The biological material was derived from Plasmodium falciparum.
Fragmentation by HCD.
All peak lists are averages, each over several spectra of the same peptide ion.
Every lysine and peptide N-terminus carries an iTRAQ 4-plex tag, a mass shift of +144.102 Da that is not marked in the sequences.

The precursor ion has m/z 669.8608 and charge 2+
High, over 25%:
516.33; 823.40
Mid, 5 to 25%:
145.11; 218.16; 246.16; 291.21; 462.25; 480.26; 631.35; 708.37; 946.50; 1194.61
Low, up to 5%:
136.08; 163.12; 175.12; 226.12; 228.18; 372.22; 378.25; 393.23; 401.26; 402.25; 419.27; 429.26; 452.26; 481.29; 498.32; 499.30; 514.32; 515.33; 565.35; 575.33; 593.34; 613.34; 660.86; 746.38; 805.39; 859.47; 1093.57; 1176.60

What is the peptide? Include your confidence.
TFSLDDPQK
Est. probability: 0.99

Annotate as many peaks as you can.
y_3: 516.33
b_6: 823.40
y_1: 291.21
whole tag: 145.11
b_5: 708.37
b_3-H2O: 462.25
b_1: 246.16
y_4: 631.35
a_1: 218.16
b_3: 480.26
y_7: 946.50
b_4-H2O: 575.33
y_5: 746.38
y_8: 1093.57
y_2-NH3: 402.25
y_6: 859.47
y_2: 419.27
b_2: 393.23
precursor-H2O++: 660.86
b_6-H2O: 805.39
b_4: 593.34
a_4: 565.35
a_3: 452.26
y_2-H2O: 401.26
y_3-H2O: 498.32
int(PQ): 226.12
y_3-NH3: 499.30
y_4-H2O: 613.34

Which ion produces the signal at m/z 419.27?
It is y_2 at m/z 419.27: the last 2 residues (QK), charge 1+.